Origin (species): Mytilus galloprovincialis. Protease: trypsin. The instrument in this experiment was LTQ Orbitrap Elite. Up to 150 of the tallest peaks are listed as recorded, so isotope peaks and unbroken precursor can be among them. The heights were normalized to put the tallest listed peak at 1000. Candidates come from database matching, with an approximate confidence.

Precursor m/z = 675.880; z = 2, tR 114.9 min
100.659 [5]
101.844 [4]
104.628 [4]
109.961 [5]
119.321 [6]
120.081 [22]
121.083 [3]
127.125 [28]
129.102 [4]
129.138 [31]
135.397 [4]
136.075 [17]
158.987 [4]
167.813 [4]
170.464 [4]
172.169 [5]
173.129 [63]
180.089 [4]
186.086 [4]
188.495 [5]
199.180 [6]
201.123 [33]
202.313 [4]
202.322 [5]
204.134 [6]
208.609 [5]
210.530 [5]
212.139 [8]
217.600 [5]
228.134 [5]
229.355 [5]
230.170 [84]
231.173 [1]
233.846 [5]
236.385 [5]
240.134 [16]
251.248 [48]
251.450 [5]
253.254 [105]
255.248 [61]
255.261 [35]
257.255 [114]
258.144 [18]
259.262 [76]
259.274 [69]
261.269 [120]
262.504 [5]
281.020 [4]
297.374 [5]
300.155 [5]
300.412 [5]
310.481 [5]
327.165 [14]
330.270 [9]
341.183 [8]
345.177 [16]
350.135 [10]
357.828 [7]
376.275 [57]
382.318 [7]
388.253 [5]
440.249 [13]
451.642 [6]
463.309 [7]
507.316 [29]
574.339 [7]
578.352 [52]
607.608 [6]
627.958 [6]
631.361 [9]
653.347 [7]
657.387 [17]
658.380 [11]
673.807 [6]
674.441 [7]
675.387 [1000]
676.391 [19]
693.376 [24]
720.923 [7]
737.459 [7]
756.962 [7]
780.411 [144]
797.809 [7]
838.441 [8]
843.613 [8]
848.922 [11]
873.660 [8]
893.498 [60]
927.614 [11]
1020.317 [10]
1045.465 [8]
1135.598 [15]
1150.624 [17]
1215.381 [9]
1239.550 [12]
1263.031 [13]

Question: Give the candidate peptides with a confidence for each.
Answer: TVGSLISDAMK(tmt) 0.99

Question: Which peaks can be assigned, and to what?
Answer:
mz,ion
780.411,y5
230.170,tag ion
173.129,a2
893.498,y6
376.275,y1
578.352,y3
201.123,b2
129.138,reporter ion
507.316,y2
127.125,reporter ion
693.376,y4
258.144,b3
1150.624,y9
240.134,b3-H2O
345.177,b4
327.165,b4-H2O
440.249,b5-H2O
658.380,b7
231.173,tag ion M+1

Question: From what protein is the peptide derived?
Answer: Chaperonin GroEL (MGAL_10B065034, A0A8B6GSX9), residues 179 to 189.

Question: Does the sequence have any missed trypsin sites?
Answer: It has none.